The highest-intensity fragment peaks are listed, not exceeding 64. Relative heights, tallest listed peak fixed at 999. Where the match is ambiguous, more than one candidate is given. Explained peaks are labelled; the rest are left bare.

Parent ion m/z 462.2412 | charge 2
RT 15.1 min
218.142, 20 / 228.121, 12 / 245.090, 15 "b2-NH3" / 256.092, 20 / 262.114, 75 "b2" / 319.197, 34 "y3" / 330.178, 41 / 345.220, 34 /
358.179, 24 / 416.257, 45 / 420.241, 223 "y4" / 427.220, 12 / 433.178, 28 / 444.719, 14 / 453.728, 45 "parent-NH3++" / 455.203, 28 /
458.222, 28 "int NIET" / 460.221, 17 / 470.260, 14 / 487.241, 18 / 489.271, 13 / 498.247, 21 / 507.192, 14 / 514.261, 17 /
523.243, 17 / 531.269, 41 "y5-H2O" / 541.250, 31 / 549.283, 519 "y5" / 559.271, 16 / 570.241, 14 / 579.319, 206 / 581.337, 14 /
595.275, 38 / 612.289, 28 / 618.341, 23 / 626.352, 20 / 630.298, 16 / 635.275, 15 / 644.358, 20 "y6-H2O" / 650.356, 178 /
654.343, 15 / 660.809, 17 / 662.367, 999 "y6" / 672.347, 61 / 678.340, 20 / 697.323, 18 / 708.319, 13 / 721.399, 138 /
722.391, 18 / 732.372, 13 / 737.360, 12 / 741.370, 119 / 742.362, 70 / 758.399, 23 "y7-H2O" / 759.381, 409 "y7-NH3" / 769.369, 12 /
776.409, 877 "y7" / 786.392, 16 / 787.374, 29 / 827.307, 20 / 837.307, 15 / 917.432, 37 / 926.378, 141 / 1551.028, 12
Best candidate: FNIETTAK (0.99)
Chemical formula: C41H66N10O14
Matched intensity: 65%
Protein: Fructose-bisphosphate aldolase (PDIGIT_LOCUS13135, A0A9W4UQG6)
Organism: Periconia digitata
Precursor neutral mass: 922.468 Da
Likely also present: DSAAYALGR/2 at m/z 462.23, with y3 at 345.22 | y4 at 416.26 | y5 at 579.32 | y6 at 650.36

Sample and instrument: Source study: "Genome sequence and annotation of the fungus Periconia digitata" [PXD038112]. Origin (species): Periconia digitata. Protease: trypsin. Measured on timsTOF Pro.